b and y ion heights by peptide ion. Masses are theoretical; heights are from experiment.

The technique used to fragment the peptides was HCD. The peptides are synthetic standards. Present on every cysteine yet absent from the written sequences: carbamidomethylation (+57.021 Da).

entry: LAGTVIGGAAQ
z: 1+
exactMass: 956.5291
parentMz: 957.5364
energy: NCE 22
mass/charge | height [%] | label
811.4672 | 100 | b10
740.4301 | 81 | b9
516.2776 | 76 | y6
555.3501 | 54 | b6
403.1936 | 32 | y5
442.2660 | 32 | b5
773.4152 | 25 | y9
612.3715 | 19 | b7
669.3930 | 17 | b8
615.3461 | 13 | y7
716.3937 | 4 | y8
147.0764 | 3 | y1
218.1135 | 3 | y2
346.1721 | 3 | y4
844.4523 | 3 | y10
343.1976 | 2 | b4

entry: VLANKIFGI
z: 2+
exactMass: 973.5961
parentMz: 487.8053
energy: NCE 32
mass/charge | height [%] | label
762.4509 | 100 | y7
213.1598 | 66 | b2
691.4138 | 28 | y6
189.1234 | 21 | y2
132.1019 | 20 | y1
875.5349 | 20 | y8
577.3708 | 17 | y5
639.4188 | 10 | b6
336.1918 | 7 | y3
786.4872 | 6 | b7
284.1969 | 5 | b3
843.5087 | 5 | b8
438.2711 | 4 | y8 2+
526.3348 | 4 | b5
449.2758 | 3 | y4
398.2398 | 2 | b4

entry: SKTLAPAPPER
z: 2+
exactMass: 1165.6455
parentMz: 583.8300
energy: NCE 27
mass/charge | height [%] | label
666.3569 | 100 | y6
501.3031 | 30 | b5
951.5258 | 27 | y9
737.3940 | 25 | y7
216.1343 | 21 | b2
850.4781 | 15 | y8
430.2660 | 7 | b4
498.2671 | 7 | y4
317.1819 | 6 | b3
669.3930 | 4 | b7
175.1190 | 2 | y1
333.6821 | 2 | y6 2+
540.3140 | 2 | y10 2+
569.3042 | 2 | y5
598.3559 | 1 | b6

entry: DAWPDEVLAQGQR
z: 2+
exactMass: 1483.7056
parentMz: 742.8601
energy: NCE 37
mass/charge | height [%] | label
1112.5695 | 100 | y10
672.3787 | 48 | y6
900.4897 | 34 | y8
559.2947 | 31 | y5
1015.5167 | 28 | y9
771.4471 | 25 | y7
488.2576 | 15 | y4
175.1190 | 11 | y1
360.1990 | 9 | y3
373.1506 | 4 | b3
187.0713 | 2 | b2
303.1775 | 1 | y2

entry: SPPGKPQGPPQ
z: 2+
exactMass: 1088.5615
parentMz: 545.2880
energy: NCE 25
mass/charge | height [%] | label
244.1292 | 100 | y2
341.1819 | 92 | y3
501.7720 | 91 | y10 2+
846.4468 | 75 | b9
905.4839 | 61 | y9
749.3940 | 56 | b8
423.7271 | 55 | b9 2+
472.2534 | 32 | b10 2+
185.0921 | 23 | b2
375.2007 | 20 | b8 2+
453.2456 | 17 | y9 2+
751.4097 | 12 | y7
147.0764 | 9 | y1

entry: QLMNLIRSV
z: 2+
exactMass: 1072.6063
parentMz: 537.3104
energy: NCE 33
mass/charge | height [%] | label
832.4709 | 100 | y7
701.4304 | 68 | y6
474.3035 | 44 | y4
587.3875 | 28 | y5
361.2194 | 26 | y3
242.1499 | 19 | b2
478.7709 | 14 | b8 2+
945.5550 | 9 | y8
118.0863 | 7 | y1
205.1183 | 6 | y2

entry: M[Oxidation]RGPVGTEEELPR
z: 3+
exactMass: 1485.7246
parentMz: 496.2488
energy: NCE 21
mass/charge | height [%] | label
643.3409 | 100 | y5
514.2984 | 76 | y4
272.1717 | 67 | y2
557.2864 | 62 | b5
358.1814 | 43 | b7 2+
385.2558 | 43 | y3
487.2240 | 43 | b9 2+
422.7027 | 38 | b8 2+
772.3835 | 38 | y6
551.7453 | 33 | b10 2+
614.3079 | 33 | b6
715.3556 | 29 | b7
437.2193 | 19 | y7 2+
844.3982 | 19 | b8
386.6954 | 14 | y6 2+
465.7300 | 14 | y8 2+
279.1469 | 10 | b5 2+
307.6576 | 10 | b6 2+
322.1741 | 10 | y5 2+
608.2874 | 10 | b11 2+
930.4527 | 10 | y8

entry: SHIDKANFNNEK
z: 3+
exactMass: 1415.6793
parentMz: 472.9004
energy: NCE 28
mass/charge | height [%] | label
596.8015 | 100 | y10 2+
225.0982 | 84 | b2
540.2595 | 33 | y9 2+
651.3097 | 21 | y5
482.7460 | 20 | y8 2+
504.2412 | 17 | y4
765.3526 | 17 | y6
147.1128 | 14 | y1
338.1823 | 13 | b3
836.3897 | 13 | y7
453.2092 | 9 | b4
652.3413 | 9 | b6
571.2729 | 7 | b10 2+
326.6743 | 6 | b6 2+
635.7942 | 6 | b11 2+
390.1983 | 5 | y3
581.3042 | 4 | b5
276.1554 | 3 | y2
383.6957 | 3 | b7 2+
514.2514 | 3 | b9 2+
665.3309 | 3 | y11 2+
326.1585 | 2 | y5 2+
383.1799 | 2 | y6 2+
457.2299 | 2 | b8 2+
964.4847 | 2 | y8
1079.5116 | 2 | y9

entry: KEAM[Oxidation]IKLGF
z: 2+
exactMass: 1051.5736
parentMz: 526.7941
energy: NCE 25
mass/charge | height [%] | label
795.4433 | 100 | y7
415.7439 | 97 | b7 2+
924.4859 | 97 | y8
444.2546 | 57 | b8 2+
717.3964 | 56 | b6
223.1077 | 54 | y2
589.3014 | 46 | b5
464.2867 | 44 | y4
166.0863 | 36 | y1
336.1918 | 31 | y3
577.3708 | 26 | y5
830.4804 | 23 | b7
258.1448 | 18 | b2
724.4062 | 18 | y6
329.1819 | 11 | b3
359.2018 | 10 | b6 2+
398.2253 | 10 | y7 2+
476.2173 | 8 | b4
887.5019 | 8 | b8

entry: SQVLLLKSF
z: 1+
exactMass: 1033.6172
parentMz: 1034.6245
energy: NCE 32
mass/charge | height [%] | label
315.1663 | 100 | b3
428.2504 | 76 | b4
216.0979 | 54 | b2
541.3344 | 38 | b5
381.2133 | 21 | y3
869.5455 | 11 | b8
494.2973 | 9 | y4
654.4185 | 8 | b6
607.3813 | 4 | y5
720.4655 | 3 | y6
253.1183 | 2 | y2

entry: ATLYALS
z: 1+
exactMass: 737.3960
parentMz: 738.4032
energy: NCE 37
mass/charge | height [%] | label
449.2395 | 100 | b4
520.2766 | 84 | b5
286.1761 | 71 | b3
219.1339 | 48 | y2
173.0921 | 29 | b2
453.2344 | 16 | y4
290.1711 | 10 | y3
633.3607 | 10 | b6

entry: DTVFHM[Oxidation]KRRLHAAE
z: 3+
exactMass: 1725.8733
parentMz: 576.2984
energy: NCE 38
mass/charge | height [%] | label
706.3724 | 100 | y11 2+
632.8382 | 68 | y10 2+
217.0819 | 65 | b2
148.0604 | 39 | y1
755.9066 | 39 | y12 2+
219.0975 | 13 | y2
490.7910 | 13 | y8 2+
564.3088 | 13 | y9 2+
316.1503 | 6 | b3
427.1936 | 6 | y4
540.2776 | 6 | y5
696.3787 | 6 | y6